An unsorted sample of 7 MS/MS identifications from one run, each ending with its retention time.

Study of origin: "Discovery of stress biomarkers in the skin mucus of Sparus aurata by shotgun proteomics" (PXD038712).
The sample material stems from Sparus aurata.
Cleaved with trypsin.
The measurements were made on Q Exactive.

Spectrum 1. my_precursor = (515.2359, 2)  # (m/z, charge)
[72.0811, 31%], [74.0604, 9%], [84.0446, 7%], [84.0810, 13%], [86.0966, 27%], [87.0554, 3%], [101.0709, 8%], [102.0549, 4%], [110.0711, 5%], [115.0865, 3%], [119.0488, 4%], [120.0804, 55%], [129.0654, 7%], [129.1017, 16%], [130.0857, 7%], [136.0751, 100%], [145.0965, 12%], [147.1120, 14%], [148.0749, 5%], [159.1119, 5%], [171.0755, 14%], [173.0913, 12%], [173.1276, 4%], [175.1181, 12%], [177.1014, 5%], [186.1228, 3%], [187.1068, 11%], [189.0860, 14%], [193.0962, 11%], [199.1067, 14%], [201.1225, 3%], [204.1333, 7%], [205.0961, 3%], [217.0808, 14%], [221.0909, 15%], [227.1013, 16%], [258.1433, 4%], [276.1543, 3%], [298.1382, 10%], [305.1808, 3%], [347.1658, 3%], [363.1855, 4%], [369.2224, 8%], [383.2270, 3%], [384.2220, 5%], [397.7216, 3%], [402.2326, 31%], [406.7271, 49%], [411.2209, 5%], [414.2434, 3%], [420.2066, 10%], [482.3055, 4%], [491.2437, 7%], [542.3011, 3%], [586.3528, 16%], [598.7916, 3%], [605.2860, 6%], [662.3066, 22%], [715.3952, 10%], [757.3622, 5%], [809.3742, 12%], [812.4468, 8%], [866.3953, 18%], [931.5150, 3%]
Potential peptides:
  YGFGNAGSEK [secure, 99%]
Peak identities: [(147.1120, "y(1)"), (276.1543, "y(2)"), (363.1855, "y(3)"), (420.2066, "y(4)"), (491.2437, "y(5)"), (605.2860, "y(6)"), (662.3066, "y(7)"), (809.3742, "y(8)"), (866.3953, "y(9)"), (221.0909, "b(2)"), (129.1017, "y(1)-H2O"), (130.0857, "y(1)-NH3"), (258.1433, "y(2)-H2O"), (193.0962, "a(2)"), (84.0446, "imm. E-H2O"), (84.0810, "imm. K-NH3"), (87.0554, "imm. N"), (102.0549, "imm. E"), (120.0804, "imm. F"), (136.0751, "imm. Y")]
RT: 29.6 min

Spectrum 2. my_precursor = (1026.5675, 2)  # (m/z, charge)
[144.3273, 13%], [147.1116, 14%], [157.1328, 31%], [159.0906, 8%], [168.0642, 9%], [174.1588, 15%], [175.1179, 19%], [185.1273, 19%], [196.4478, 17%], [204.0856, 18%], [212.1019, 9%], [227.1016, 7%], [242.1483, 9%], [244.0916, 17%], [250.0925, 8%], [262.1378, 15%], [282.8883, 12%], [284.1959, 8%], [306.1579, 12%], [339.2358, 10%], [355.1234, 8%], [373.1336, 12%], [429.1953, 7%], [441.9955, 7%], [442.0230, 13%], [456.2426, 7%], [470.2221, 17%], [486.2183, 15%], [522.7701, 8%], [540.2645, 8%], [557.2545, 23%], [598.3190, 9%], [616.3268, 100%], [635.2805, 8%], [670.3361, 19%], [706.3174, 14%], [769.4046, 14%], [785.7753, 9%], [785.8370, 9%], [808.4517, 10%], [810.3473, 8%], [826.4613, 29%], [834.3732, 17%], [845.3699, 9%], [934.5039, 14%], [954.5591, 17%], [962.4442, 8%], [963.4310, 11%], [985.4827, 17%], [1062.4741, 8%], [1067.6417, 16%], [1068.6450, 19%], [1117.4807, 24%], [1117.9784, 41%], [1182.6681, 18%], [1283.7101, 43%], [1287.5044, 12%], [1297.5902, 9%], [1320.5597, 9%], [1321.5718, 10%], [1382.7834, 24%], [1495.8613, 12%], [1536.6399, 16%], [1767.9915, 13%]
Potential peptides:
  AIEDQLVTDIKPIPGSIDK [secure, 99%]
Peak identities: [(147.1116, "y(1)"), (262.1378, "y(2)"), (616.3268, "y(6)"), (826.4613, "y(8)"), (954.5591, "y(9)"), (1067.6417, "y(10)"), (1182.6681, "y(11)"), (1283.7101, "y(12)"), (1382.7834, "y(13)"), (1495.8613, "y(14)"), (934.5039, "y(17)^2+"), (185.1273, "b(2)"), (429.1953, "b(4)"), (557.2545, "b(5)"), (670.3361, "b(6)"), (769.4046, "b(7)"), (985.4827, "b(9)"), (598.3190, "y(6)-H2O"), (808.4517, "y(8)-H2O"), (157.1328, "a(2)"), (242.1483, "int(QL)"), (244.0916, "int(DQ)"), (339.2358, "int(IKP)"), (355.1234, "int(EDQ-H2O)"), (373.1336, "int(EDQ)"), (456.2426, "int(DQLV)"), (470.2221, "int(PGSID)"), (486.2183, "int(IEDQ)"), (1068.6450, "y(10) 13C")]
RT: 106.4 min

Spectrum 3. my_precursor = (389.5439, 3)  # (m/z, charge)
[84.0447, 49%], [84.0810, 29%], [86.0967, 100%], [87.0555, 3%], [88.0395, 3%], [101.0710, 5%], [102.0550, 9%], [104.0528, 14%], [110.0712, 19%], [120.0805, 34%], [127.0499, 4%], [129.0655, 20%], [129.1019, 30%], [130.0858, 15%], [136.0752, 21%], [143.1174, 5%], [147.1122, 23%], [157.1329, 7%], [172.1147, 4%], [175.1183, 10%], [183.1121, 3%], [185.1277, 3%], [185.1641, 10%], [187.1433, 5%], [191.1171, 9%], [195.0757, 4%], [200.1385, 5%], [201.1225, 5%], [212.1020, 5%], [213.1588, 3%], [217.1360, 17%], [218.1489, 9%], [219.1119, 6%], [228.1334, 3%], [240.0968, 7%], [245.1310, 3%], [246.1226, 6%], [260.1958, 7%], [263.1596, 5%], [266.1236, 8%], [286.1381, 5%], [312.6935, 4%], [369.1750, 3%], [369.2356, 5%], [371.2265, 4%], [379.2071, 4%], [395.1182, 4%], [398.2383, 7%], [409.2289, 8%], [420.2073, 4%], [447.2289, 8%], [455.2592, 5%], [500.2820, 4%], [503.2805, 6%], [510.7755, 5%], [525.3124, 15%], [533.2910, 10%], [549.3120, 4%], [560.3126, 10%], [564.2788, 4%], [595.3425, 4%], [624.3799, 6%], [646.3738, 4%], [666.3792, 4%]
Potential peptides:
  EQGDLVHQLK [secure, 99%]
Peak identities: [(147.1122, "y(1)"), (260.1958, "y(2)"), (525.3124, "y(4)"), (263.1596, "y(4)^2+"), (624.3799, "y(5)"), (312.6935, "y(5)^2+"), (369.2356, "y(6)^2+"), (455.2592, "y(8)^2+"), (129.1019, "y(1)-H2O"), (130.0858, "y(1)-NH3"), (371.2265, "y(3)-NH3"), (510.7755, "y(9)-NH3^2+"), (240.0968, "b(2)-H2O"), (102.0550, "a(1)"), (286.1381, "int(GDL)"), (379.2071, "int(HQL)"), (84.0447, "imm. E-H2O"), (84.0810, "imm. K-NH3"), (86.0967, "imm. L/I"), (88.0395, "imm. D"), (101.0710, "imm. Q"), (110.0712, "imm. H")]
RT: 34.1 min

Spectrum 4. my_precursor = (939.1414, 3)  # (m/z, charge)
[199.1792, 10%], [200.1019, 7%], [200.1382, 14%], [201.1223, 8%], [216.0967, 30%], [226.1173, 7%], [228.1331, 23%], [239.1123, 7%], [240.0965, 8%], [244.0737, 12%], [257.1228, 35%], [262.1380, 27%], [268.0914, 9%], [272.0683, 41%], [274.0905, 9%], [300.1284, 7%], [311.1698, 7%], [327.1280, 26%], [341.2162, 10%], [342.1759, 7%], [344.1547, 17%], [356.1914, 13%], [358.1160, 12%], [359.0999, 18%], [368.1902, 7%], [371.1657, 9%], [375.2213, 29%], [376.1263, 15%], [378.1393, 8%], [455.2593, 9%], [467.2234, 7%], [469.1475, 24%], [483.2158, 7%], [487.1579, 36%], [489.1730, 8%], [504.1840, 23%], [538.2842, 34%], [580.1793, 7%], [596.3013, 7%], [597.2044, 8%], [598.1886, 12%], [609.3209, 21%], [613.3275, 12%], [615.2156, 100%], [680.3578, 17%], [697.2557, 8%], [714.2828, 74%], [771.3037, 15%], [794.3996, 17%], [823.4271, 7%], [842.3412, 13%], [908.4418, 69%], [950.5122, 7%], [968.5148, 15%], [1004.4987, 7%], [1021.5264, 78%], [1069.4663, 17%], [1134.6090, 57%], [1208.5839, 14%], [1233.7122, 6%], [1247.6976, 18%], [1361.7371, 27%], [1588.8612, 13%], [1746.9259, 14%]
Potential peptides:
  [-17.0265]-QC[+57.0215]SQQVGAQVGTGGLNLLINNAAYLDK [secure, 99%]
Peak identities: [(262.1380, "y(2)"), (375.2213, "y(3)"), (538.2842, "y(4)"), (609.3209, "y(5)"), (680.3578, "y(6)"), (794.3996, "y(7)"), (908.4418, "y(8)"), (1021.5264, "y(9)"), (1134.6090, "y(10)"), (1247.6976, "y(11)"), (1361.7371, "y(12)"), (1588.8612, "y(15)"), (1746.9259, "y(17)"), (272.0683, "b(2)"), (359.0999, "b(3)"), (487.1579, "b(4)"), (615.2156, "b(5)"), (714.2828, "b(6)"), (771.3037, "b(7)"), (842.3412, "b(8)"), (1069.4663, "b(10)"), (1004.4987, "y(9)-NH3"), (469.1475, "b(4)-H2O"), (597.2044, "b(5)-H2O"), (598.1886, "b(5)-NH3"), (697.2557, "b(6)-NH3"), (244.0737, "a(2)"), (200.1019, "int(AQ)"), (200.1382, "int(QV-CO)"), (216.0967, "int(SQ)"), (228.1331, "int(QV)"), (257.1228, "int(QQ)"), (300.1284, "int(NNA)"), (341.2162, "int(LNL)"), (342.1759, "int(INN)"), (344.1547, "int(SQQ)"), (356.1914, "int(QQV)"), (358.1160, "int(C[+57.0215]SQ-H2O)"), (371.1657, "int(NNAA)"), (376.1263, "int(C[+57.0215]SQ)"), (455.2593, "int(LINN)"), (504.1840, "int(C[+57.0215]SQQ)")]
RT: 146.9 min

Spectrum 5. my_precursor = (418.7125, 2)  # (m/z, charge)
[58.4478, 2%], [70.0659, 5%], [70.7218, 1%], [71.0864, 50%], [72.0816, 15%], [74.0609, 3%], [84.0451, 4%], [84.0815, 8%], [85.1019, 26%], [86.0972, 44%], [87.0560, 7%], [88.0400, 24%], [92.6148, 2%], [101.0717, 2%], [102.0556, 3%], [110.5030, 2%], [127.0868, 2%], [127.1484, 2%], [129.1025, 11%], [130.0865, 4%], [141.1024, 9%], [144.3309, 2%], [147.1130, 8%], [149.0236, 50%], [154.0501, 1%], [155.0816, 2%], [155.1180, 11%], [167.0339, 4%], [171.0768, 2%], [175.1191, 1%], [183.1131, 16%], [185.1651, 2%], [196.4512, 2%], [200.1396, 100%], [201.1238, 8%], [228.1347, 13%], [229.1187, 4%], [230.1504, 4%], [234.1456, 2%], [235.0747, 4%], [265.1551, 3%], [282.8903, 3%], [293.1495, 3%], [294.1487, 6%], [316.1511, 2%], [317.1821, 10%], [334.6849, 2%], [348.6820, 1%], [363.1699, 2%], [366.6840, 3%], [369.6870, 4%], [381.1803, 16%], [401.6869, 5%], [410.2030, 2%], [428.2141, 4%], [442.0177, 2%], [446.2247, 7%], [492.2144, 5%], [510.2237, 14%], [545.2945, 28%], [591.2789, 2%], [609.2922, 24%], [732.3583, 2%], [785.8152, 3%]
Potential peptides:
  NIVESM[+15.9949]K [secure, 99%]
Peak identities: [(147.1130, "y(1)"), (294.1487, "y(2)"), (381.1803, "y(3)"), (510.2237, "y(4)"), (609.2922, "y(5)"), (228.1347, "b(2)"), (129.1025, "y(1)-H2O"), (130.0865, "y(1)-NH3"), (230.1504, "y(2)-CH4SO"), (317.1821, "y(3)-CH4SO"), (363.1699, "y(3)-H2O"), (446.2247, "y(4)-CH4SO"), (492.2144, "y(4)-H2O"), (545.2945, "y(5)-CH4SO"), (591.2789, "y(5)-H2O"), (87.0560, "a(1)"), (200.1396, "a(2)"), (410.2030, "parent-NH3^2+"), (201.1238, "int(VE-CO)"), (229.1187, "int(VE)"), (235.0747, "int(SM[+15.9949])"), (316.1511, "int(VES)"), (72.0816, "imm. V"), (84.0451, "imm. E-H2O"), (84.0815, "imm. K-NH3"), (86.0972, "imm. L/I"), (102.0556, "imm. E")]
RT: 19.9 min

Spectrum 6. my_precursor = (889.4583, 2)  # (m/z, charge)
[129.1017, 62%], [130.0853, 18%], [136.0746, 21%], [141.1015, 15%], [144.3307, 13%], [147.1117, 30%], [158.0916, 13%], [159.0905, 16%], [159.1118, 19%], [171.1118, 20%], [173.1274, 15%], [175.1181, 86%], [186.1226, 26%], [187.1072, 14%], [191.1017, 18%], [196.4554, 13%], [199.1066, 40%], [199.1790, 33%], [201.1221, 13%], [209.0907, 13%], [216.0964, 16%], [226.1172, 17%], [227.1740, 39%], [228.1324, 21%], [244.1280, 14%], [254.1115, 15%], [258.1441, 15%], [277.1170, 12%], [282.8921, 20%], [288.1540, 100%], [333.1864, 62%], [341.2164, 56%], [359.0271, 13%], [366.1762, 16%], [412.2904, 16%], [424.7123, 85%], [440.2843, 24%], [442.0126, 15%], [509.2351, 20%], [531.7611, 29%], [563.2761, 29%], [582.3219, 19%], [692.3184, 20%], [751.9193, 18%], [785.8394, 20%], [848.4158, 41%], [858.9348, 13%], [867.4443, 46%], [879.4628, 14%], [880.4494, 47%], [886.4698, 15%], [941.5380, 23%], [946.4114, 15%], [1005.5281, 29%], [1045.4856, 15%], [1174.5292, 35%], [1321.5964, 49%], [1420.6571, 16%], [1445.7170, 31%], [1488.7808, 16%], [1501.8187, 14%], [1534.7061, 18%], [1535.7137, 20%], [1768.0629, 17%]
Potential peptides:
  ILNVFEVDRETEGTR [secure, 99%]
Peak identities: [(175.1181, "y(1)"), (333.1864, "y(3)"), (563.2761, "y(5)"), (692.3184, "y(6)"), (848.4158, "y(7)"), (424.7123, "y(7)^2+"), (531.7611, "y(9)^2+"), (227.1740, "b(2)"), (341.2164, "b(3)"), (440.2843, "b(4)"), (1445.7170, "b(12)"), (158.0916, "y(1)-NH3"), (946.4114, "y(8)-NH3"), (1045.4856, "y(9)-NH3"), (1174.5292, "y(10)-NH3"), (1321.5964, "y(11)-NH3"), (1420.6571, "y(12)-NH3"), (1534.7061, "y(13)-NH3"), (199.1790, "a(2)"), (412.2904, "a(4)"), (880.4494, "parent-H2O^2+"), (228.1324, "int(LN)"), (277.1170, "int(FE)"), (1535.7137, "y(13)-NH3 13C")]
RT: 89.6 min

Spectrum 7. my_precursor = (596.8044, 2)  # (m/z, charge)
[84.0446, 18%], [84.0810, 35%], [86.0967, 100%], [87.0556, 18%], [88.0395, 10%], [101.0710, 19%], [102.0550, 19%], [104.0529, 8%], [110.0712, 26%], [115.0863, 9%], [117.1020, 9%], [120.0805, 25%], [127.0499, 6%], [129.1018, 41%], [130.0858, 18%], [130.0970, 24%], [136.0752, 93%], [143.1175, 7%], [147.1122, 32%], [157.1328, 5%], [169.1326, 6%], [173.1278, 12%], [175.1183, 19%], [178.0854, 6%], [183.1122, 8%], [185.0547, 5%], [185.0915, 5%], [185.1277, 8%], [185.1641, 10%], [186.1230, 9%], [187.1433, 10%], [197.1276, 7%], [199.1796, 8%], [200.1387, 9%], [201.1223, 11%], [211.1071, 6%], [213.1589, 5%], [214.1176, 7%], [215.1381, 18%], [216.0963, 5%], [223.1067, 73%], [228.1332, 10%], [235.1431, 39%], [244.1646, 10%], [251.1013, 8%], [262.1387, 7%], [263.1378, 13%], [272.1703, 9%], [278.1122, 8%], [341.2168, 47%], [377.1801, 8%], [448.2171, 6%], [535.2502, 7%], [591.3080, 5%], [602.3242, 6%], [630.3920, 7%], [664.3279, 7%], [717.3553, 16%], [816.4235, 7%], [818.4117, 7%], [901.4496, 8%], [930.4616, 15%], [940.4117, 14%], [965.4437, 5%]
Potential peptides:
  VYNVDFNPPK [secure, 99%]
Peak identities: [(147.1122, "y(1)"), (244.1646, "y(2)"), (341.2168, "y(3)"), (602.3242, "y(5)"), (717.3553, "y(6)"), (816.4235, "y(7)"), (930.4616, "y(8)"), (263.1378, "b(2)"), (377.1801, "b(3)"), (129.1018, "y(1)-H2O"), (130.0858, "y(1)-NH3"), (235.1431, "a(2)"), (84.0810, "imm. K-NH3"), (87.0556, "imm. N"), (88.0395, "imm. D"), (120.0805, "imm. F"), (136.0752, "imm. Y")]
RT: 68.0 min